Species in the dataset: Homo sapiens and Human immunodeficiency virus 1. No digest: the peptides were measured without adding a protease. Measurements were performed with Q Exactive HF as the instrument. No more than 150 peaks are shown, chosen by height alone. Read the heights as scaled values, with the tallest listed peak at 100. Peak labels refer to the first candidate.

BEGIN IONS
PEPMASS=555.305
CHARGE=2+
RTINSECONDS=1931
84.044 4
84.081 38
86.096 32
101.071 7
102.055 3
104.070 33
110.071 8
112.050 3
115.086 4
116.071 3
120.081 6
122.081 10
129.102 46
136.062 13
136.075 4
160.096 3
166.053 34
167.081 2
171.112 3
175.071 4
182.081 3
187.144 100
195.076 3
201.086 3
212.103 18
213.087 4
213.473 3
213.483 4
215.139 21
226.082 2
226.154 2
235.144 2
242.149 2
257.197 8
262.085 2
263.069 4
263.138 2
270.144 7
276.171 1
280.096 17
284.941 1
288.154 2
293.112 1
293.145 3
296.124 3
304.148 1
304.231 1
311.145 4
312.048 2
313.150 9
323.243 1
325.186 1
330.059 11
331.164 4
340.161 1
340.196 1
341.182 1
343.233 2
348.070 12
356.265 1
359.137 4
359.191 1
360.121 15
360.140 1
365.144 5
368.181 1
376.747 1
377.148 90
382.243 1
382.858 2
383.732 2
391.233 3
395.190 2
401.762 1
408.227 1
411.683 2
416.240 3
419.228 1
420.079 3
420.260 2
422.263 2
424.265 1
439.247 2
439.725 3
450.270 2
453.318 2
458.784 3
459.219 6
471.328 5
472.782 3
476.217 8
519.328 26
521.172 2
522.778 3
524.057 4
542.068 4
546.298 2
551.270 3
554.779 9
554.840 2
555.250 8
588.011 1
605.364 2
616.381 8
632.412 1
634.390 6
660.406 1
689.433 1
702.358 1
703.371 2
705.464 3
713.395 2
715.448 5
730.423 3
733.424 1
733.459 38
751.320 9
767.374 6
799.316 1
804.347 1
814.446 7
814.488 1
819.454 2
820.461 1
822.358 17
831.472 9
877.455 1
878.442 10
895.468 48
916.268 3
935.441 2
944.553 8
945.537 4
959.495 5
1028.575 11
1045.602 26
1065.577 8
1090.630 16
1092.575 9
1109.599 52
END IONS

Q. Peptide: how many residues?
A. 9 amino acid residues.

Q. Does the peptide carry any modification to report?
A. Yes, specifically oxidation on M9.

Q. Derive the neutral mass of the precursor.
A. The value is 1108.595 Da, the product of (m/z − 1.00728) and 2.

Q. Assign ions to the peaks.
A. 166.05 (y1) | 280.10 (y2) | 377.15 (y3) | 476.22 (y4) | 767.37 (y6) | 895.47 (y7) | 215.14 (b2) | 343.23 (b3) | 471.33 (b4) | 634.39 (b5) | 733.46 (b6) | 944.55 (b8) | 472.78 (b8++) | 102.06 (y1-CH4SO) | 262.09 (y2-H2O) | 263.07 (y2-NH3) | 313.15 (y3-CH4SO) | 359.14 (y3-H2O) | 360.12 (y3-NH3) | 703.37 (y6-CH4SO) | 831.47 (y7-CH4SO) | 878.44 (y7-NH3) | 439.73 (y7-NH3++) | 453.32 (b4-H2O) | 616.38 (b5-H2O) | 715.45 (b6-H2O) | 187.14 (a2) | 705.46 (a6) | 546.30 (p-H2O++) | 1109.60 (p) | 212.10 (internal-PN) | 235.14 (internal-YV-CO) | 257.20 (internal-KK) | 263.14 (internal-YV) | 391.23 (internal-KYV) | 420.26 (internal-KKY) | 519.33 (internal-KKYV) | 84.08 (imm(K-NH3)) | 86.10 (imm(L/I)) | 136.08 (imm(Y)) | 360.14 (y3-H2O isotope)

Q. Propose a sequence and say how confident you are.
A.
- TIKKYVPNM[+15.9949] (0.99)

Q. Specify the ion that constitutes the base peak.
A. Peak m/z 187.144 -> a2: the first 2 residues (TI), charge 1+, minus CO.

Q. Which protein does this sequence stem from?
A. E3 ubiquitin-protein ligase MYCBP2 (MYCBP2, O75592, Homo sapiens), residues 2521 to 2529.

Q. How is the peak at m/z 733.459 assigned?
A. m/z 733.459 represents b6, namely the first 6 residues (TIKKYV), charge 1+.